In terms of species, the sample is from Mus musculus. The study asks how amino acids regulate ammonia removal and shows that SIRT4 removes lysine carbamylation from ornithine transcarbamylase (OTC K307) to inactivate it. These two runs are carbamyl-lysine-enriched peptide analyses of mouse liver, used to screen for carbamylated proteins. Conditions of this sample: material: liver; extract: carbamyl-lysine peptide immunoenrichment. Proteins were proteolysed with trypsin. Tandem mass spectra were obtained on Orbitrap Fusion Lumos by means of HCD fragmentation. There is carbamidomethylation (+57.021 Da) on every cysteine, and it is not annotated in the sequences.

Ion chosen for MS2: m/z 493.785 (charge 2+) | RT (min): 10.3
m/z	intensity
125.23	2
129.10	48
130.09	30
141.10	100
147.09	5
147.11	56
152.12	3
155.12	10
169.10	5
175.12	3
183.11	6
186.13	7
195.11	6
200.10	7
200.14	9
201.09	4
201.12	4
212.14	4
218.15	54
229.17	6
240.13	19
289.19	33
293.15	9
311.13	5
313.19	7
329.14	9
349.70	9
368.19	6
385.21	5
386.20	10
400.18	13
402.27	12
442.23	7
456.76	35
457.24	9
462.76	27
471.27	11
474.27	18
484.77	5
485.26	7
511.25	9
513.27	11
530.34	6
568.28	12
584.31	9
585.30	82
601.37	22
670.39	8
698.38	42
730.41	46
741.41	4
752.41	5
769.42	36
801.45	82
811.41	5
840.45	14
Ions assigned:
b5 585.30
y1 147.11
y2 218.15
y1-H2O 129.10
b6 698.38
b7 769.42
y3 289.19
y1-NH3 130.09
b8 840.45
y4 402.27
b5(2+) 293.15
b6(2+) 349.70
b3 329.14
b4 457.24
y2-H2O 200.14
a6 670.39
internal QLA 313.19
b3-H2O 311.13
parent-H2O(2+) 484.77
b7(2+) 385.21
internal EA 201.09
y2-NH3 201.12
Top hit: QEAKQLAAK (prob. 0.99)
Modified residues: none; Elemental formula: C42H75N13O14; Intensity explained: 48%; Backbone bonds with an ion: 6 of 8; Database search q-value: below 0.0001; Source protein: Interferon-induced, double-stranded RNA-activated protein kinase (Eif2ak2, Q03963); Position in protein: 146-154; Protein's organism: Mus musculus; Residues whose order the peaks leave open: Q1-A3